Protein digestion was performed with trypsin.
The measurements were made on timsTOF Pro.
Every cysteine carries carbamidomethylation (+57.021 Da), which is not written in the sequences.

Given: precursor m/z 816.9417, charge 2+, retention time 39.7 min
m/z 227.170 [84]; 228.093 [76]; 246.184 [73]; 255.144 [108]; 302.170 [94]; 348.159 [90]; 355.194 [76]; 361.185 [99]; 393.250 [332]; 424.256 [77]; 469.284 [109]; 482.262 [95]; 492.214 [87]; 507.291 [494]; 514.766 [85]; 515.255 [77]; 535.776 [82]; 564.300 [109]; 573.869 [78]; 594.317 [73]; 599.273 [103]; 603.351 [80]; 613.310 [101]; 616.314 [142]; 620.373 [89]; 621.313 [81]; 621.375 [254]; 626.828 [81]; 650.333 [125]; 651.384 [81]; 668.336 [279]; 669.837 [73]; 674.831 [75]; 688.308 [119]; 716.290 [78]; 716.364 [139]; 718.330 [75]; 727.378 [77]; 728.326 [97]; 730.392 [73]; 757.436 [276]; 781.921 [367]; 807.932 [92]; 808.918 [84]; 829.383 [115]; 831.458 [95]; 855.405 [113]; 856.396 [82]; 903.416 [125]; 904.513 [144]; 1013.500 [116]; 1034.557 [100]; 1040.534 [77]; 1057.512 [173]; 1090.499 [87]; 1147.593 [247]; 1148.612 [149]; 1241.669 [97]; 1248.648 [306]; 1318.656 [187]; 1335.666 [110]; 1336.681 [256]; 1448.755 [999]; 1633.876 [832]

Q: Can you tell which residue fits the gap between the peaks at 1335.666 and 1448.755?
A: Between the peaks lies a gap of 113.089, matching leucine or isoleucine (L/I), for which the residue mass is 113.084.

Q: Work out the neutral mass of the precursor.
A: 1631.869 Da, the result of (m/z minus 1.00728) times 2.

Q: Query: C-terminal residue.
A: Lysine, written K.

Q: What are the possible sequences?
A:
1. AILSTNEFHLNFVK 99%

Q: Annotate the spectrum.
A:
246.184 → y2
393.250 → y3
507.291 → y4
620.373 → y5
757.436 → y6
904.513 → y7
1147.593 → y9
1248.648 → y10
1335.666 → y11
668.336 → y11++
1448.755 → y12
1013.500 → b9
603.351 → y5-NH3
616.314 → y10-NH3++
1318.656 → y11-NH3
716.364 → y12-NH3++
807.932 → precursor-H2O++
302.170 → internal-LST
361.185 → internal-NFV

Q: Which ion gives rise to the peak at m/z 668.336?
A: m/z 668.336: y11++, the last 11 residues (STNEFHLNFVK), charge 2+.